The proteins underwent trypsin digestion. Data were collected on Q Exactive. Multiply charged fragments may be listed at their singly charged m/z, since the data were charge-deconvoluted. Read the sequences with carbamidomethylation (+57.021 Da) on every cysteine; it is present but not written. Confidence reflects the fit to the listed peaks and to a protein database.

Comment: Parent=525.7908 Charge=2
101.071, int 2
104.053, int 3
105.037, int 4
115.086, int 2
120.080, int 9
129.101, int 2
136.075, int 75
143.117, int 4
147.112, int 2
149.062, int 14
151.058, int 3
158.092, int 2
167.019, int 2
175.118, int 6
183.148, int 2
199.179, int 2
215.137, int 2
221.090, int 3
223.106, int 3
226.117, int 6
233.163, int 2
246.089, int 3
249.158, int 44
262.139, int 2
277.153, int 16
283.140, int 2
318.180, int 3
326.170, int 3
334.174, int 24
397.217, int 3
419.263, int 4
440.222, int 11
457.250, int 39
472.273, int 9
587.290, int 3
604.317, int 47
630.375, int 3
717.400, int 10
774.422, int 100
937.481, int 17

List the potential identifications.
LYGIFPQGR
Estimated confidence: 99%

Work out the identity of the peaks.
{"175.118": "y1", "457.250": "y4", "604.317": "y5", "717.400": "y6", "774.422": "y7", "937.481": "y8", "277.153": "b2", "334.174": "b3", "158.092": "y1-NH3", "440.222": "y4-NH3", "587.290": "y5-NH3", "249.158": "a2", "221.090": "internal YG", "226.117": "internal PQ", "283.140": "internal PQG", "318.180": "internal GIF", "101.071": "immonium Q", "120.080": "immonium F", "136.075": "immonium Y"}